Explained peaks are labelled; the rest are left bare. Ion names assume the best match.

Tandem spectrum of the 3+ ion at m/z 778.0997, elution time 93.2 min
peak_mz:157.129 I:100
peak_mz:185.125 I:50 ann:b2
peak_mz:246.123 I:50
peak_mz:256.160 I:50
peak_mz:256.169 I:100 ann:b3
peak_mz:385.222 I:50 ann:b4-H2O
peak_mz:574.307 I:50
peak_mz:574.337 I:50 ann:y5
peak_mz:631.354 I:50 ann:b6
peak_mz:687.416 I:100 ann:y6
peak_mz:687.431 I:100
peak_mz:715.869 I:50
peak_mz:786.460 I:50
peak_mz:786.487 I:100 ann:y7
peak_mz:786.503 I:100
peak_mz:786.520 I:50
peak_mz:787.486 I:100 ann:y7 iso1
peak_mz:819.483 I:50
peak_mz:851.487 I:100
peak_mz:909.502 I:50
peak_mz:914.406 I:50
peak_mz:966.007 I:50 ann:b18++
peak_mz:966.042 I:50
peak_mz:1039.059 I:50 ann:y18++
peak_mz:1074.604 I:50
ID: ALAFIDPDRLSM(ox)TVVLTALNR - 90%
PTMs: oxidation on M12 | Mass error: +6.5 ppm | Intensity explained: 42% | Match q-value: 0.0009 | Source protein: Phytoene dehydrogenase (PDS, Q6J213) | Residues: 248-268 | Protein's organism: Chlamydomonas reinhardtii | Measured neutral mass: 2331.277 Da

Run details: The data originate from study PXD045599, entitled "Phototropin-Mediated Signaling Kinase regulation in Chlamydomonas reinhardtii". Sample origin: Chlamydomonas reinhardtii. Cleaved with trypsin. Instrument = TripleTOF 5600.